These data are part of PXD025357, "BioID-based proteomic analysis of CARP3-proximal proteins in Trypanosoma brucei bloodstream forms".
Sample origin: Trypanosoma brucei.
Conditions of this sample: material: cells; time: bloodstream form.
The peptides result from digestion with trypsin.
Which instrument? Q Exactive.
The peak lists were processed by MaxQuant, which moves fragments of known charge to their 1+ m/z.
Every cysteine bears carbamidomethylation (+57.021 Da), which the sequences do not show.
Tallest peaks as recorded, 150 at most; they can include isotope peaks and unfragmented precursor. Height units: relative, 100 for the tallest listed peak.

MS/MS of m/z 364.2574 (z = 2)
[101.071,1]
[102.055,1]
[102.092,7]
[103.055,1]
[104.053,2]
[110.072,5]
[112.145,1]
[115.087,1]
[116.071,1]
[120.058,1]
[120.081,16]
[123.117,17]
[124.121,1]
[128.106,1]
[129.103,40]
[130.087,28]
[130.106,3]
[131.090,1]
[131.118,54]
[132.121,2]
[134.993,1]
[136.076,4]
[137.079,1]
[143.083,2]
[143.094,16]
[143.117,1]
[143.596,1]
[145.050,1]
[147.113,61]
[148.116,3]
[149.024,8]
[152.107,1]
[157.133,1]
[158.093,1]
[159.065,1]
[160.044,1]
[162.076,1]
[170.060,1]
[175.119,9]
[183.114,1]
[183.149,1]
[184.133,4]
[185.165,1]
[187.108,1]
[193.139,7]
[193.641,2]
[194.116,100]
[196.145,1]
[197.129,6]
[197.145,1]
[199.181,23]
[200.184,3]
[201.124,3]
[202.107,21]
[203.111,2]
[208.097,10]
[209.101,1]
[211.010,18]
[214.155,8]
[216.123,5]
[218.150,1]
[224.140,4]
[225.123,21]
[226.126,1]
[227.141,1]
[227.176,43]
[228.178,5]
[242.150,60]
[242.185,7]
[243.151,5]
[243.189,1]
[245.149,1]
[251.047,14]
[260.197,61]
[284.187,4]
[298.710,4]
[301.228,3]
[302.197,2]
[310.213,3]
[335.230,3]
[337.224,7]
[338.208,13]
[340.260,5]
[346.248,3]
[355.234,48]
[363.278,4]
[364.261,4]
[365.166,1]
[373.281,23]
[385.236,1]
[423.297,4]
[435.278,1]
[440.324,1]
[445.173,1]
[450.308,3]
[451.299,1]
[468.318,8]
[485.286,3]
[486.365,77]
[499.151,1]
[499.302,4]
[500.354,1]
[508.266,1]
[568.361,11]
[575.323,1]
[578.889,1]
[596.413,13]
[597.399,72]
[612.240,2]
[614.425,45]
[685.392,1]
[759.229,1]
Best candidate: LGALLLK
Reliability: 99%
Other contenders: n/a
Formula: C35H66N8O8
Calculated monoisotopic mass: 726.5004 Da
Intensity explained: 58%
Backbone bonds with an ion: 5 of 6
Source protein: FG-GAP repeat protein, putative intergrin alpha chain protein, putative (TB927.1.1340, Q4GZ85)
Organism: Trypanosoma brucei
Measured neutral mass: 726.500 Da
Order not fixed by the main ion series: G2-A3
Identified fragments: y1 at 147.113 | y2 at 260.197 | y3 at 373.281 | y4 at 486.365 | y6 at 614.425 | b3 at 242.150 | b4 at 355.234 | b5 at 468.318 | y1-H2O at 129.103 | y1-NH3 at 130.087 | y2-H2O at 242.185 | y6-NH3 at 597.399 | b3-H2O at 224.140 | b4-H2O at 337.224 | b5-H2O at 450.308 | a2 at 143.117 | a3 at 214.155 | a5 at 440.324 | precursor++ at 364.261 | internal LL-CO at 199.181 | internal LL at 227.176 | internal LLL at 340.260 | y1-H2O M+1 at 130.106 | y1-NH3 M+1 at 131.090 | y1 M+1 at 148.116 | internal LL-CO M+1 at 200.184 | internal LL M+1 at 228.178 | b3 M+1 at 243.151 | y2-H2O M+1 at 243.189